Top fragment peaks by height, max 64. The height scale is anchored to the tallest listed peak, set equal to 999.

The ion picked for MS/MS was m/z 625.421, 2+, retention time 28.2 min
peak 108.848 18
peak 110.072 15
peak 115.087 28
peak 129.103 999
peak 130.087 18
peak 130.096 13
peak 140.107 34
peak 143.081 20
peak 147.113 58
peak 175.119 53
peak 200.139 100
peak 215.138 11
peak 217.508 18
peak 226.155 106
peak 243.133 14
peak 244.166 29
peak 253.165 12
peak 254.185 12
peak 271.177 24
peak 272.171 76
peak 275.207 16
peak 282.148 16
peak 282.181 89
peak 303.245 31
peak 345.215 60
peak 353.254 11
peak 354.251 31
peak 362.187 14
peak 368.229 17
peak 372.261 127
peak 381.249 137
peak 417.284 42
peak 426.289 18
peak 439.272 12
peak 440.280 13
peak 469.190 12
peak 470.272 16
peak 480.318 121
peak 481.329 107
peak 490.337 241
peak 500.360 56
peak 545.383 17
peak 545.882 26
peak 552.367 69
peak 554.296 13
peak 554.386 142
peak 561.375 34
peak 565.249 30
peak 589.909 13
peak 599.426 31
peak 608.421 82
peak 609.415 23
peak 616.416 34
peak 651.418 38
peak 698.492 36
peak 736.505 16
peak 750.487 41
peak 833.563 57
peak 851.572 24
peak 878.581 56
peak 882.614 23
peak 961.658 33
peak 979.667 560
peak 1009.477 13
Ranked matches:
1) AAKPK(prop)VVKPKK, probability 90%
Mods: propionylation on K5; Chemical formula: C59H108N16O13; Theoretical neutral mass: 1248.8282 Da; Share of listed intensity explained: 69%; Cleavages seen: 10 of 10; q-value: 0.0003; Protein match: Histone H1.2 (H1-2, P16403); Residues: 197-207; Taxon: Homo sapiens; Precursor neutral mass: 1248.827 Da
Peak identities:
peak 108.848 18 n/a
peak 110.072 15 n/a
peak 115.087 28 a2
peak 129.103 999 y1-H2O
peak 130.087 18 y1-NH3
peak 130.096 13 n/a
peak 140.107 34 n/a
peak 143.081 20 b2
peak 147.113 58 y1
peak 175.119 53 n/a
peak 200.139 100 n/a
peak 215.138 11 n/a
peak 217.508 18 n/a
peak 226.155 106 n/a
peak 243.133 14 n/a
peak 244.166 29 n/a
peak 253.165 12 b3-H2O
peak 254.185 12 n/a
peak 271.177 24 b3
peak 272.171 76 n/a
peak 275.207 16 y2
peak 282.148 16 n/a
peak 282.181 89 n/a
peak 303.245 31 n/a
peak 345.215 60 n/a
peak 353.254 11 n/a
peak 354.251 31 y3-H2O
peak 362.187 14 n/a
peak 368.229 17 b4
peak 372.261 127 y3
peak 381.249 137 internal-PK(prop)V
peak 417.284 42 n/a
peak 426.289 18 n/a
peak 439.272 12 n/a
peak 440.280 13 n/a
peak 469.190 12 n/a
peak 470.272 16 n/a
peak 480.318 121 internal-PK(prop)VV
peak 481.329 107 n/a
peak 490.337 241 y8^2
peak 500.360 56 y4
peak 545.383 17 n/a
peak 545.882 26 n/a
peak 552.367 69 b10^2
peak 554.296 13 n/a
peak 554.386 142 y9^2
peak 561.375 34 n/a
peak 565.249 30 n/a
peak 589.909 13 y10^2
peak 599.426 31 y5
peak 608.421 82 n/a
peak 609.415 23 n/a
peak 616.416 34 prec-H2O^2
peak 651.418 38 b6
peak 698.492 36 y6
peak 736.505 16 n/a
peak 750.487 41 b7
peak 833.563 57 n/a
peak 851.572 24 n/a
peak 878.581 56 b8
peak 882.614 23 y7
peak 961.658 33 n/a
peak 979.667 560 y8
peak 1009.477 13 n/a

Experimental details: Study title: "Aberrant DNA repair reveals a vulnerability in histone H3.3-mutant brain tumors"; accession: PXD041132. Biological source: Homo sapiens. Experimental condition: strain: U2OS; material: cells (histone gel bands from total extract). Cleaved with trypsin. The peptide ions were fragmented by HCD; the mass spectrometer was Q Exactive HF.